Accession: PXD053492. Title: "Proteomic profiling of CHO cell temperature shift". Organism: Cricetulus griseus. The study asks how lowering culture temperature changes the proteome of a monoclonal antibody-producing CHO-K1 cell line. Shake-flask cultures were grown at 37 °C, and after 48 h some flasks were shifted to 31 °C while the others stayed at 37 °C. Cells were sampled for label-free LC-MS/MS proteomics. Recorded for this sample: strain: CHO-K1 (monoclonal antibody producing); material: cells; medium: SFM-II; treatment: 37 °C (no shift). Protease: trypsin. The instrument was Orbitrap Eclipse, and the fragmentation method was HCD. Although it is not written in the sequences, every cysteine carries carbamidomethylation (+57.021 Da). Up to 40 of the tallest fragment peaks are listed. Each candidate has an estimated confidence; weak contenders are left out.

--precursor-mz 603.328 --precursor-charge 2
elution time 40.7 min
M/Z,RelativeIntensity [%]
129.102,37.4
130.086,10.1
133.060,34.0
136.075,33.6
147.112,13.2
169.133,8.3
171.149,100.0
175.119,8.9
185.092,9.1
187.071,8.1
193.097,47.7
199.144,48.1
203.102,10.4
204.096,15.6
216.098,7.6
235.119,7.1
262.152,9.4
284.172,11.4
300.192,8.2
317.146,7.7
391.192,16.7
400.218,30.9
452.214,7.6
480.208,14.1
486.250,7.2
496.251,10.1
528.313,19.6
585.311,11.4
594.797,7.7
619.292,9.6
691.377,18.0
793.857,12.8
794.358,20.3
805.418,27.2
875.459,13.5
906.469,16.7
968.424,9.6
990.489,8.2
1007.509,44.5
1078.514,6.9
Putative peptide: VVTTNYKPVAN 99%
PTMs: none | Calculated mass: 1204.6452 Da | Intensity explained: 62% | Bond coverage: 8 of 10 | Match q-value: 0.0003 | From protein: General transcription factor IIF subunit 2 (Gtf2f2, G3H834) | Protein positions: 148-158 | Observed mass: 1204.641 Da | Order not fixed by the main ion series: P8-V9
Fragment assignments: [(133.060, "y1"), (204.096, "y2"), (400.218, "y4"), (528.313, "y5"), (691.377, "y6"), (805.418, "y7"), (906.469, "y8"), (1007.509, "y9"), (199.144, "b2"), (300.192, "b3"), (187.071, "y2-NH3"), (990.489, "y9-NH3"), (171.149, "a2"), (185.092, "internal-TT-H2O"), (203.102, "internal-TT"), (216.098, "internal-TN"), (317.146, "internal-TTN"), (480.208, "internal-TTNY"), (136.075, "Imm-Y")]